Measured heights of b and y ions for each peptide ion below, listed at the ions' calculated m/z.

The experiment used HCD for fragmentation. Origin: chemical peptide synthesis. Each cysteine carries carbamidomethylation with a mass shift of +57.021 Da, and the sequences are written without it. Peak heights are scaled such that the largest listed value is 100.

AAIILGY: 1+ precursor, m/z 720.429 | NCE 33
143.08	2 b2
182.08	4 y1
239.10	6 y2
256.17	100 b3
352.19	6 y3
369.25	48 b4
465.27	2 y4
482.33	2 b5

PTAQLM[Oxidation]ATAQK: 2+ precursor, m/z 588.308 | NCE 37
147.11	63 y1
199.11	100 b2
270.14	36 b3
275.17	34 y2
346.21	57 y3
398.20	72 b4
447.26	76 y4
511.29	42 b5
518.29	62 y5
658.32	14 b6
665.33	52 y6
778.41	49 y7
830.41	6 b8
906.47	25 y8
977.51	54 y9
1078.56	40 y10

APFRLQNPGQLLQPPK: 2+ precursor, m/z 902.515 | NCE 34
147.11	9 y1
169.10	2 b2
244.17	42 y2
341.22	100 y3
469.28	1 y4
472.27	3 b4
491.27	2 b9^2
555.30	20 b10^2
585.35	2 b5
611.84	11 b11^2
668.38	1 b12^2
713.41	5 b6
827.45	20 b7
977.58	3 y9
981.53	4 b9
1109.59	13 b10
1222.67	8 b11
1335.75	17 b12
1463.81	54 b13

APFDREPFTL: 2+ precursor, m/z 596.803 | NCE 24
132.10	13 y1
169.10	22 b2
233.15	70 y2
316.17	6 b3
358.67	2 b6^2
380.22	2 y3
407.20	6 b7^2
477.27	17 y4
480.73	30 b8^2
512.76	9 y8^2
531.26	96 b9^2
561.28	100 y9^2
587.29	5 b5
606.31	2 y5
716.34	19 b6
762.41	3 y6
813.39	2 b7
877.44	9 y7
960.46	37 b8
1024.51	26 y8
1061.51	8 b9
1121.56	2 y9

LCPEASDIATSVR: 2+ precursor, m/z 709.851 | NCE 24
274.12	43 b2
462.27	2 y4
533.30	3 y5
571.25	2 b5
573.29	100 y11^2
646.39	3 y6
653.31	10 y12^2
761.42	2 y7
848.45	6 y8
919.48	7 y9
1048.53	2 y10
1145.58	66 y11